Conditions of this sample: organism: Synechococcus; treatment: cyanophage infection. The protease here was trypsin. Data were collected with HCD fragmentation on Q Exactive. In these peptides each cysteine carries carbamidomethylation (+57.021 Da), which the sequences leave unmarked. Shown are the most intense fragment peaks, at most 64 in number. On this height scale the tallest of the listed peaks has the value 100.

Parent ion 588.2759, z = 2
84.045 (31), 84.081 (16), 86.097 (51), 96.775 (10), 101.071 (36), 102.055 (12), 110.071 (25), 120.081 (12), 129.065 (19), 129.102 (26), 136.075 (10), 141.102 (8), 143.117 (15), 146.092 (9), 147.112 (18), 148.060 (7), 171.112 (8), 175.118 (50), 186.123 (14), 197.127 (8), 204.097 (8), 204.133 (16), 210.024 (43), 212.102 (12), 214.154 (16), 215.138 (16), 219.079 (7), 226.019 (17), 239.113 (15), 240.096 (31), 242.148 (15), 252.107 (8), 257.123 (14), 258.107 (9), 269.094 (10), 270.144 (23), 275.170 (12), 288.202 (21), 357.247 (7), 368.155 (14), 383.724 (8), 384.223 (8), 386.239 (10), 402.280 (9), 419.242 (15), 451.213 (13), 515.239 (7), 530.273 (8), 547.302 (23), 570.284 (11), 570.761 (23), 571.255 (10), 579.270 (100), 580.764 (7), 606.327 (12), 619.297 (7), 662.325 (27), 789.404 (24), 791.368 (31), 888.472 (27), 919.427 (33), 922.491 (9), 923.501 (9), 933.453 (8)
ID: QQQEDQMLR
Posterior probability: 99%
Not ruled out: n/a
Theoretical neutral mass: 1174.5401 Da
Precursor mass error: -2.4 ppm
Bonds covered: 7 of 8
Measured neutral mass: 1174.537 Da
Order taken from the database: none
Matched peaks: 175.118 is y1, 288.202 is y2, 419.242 is y3, 547.302 is y4, 662.325 is y5, 791.368 is y6, 919.427 is y7, 257.123 is b2, 530.273 is y4-NH3, 451.213 is y7-H2O++, 515.239 is y8-H2O++, 239.113 is b2-H2O, 240.096 is b2-NH3, 368.155 is b3-NH3, 101.071 is a1, 579.270 is prec-H2O++, 258.107 is internal QE, 84.045 is imm. E-H2O, 86.097 is imm. L/I, 102.055 is imm. E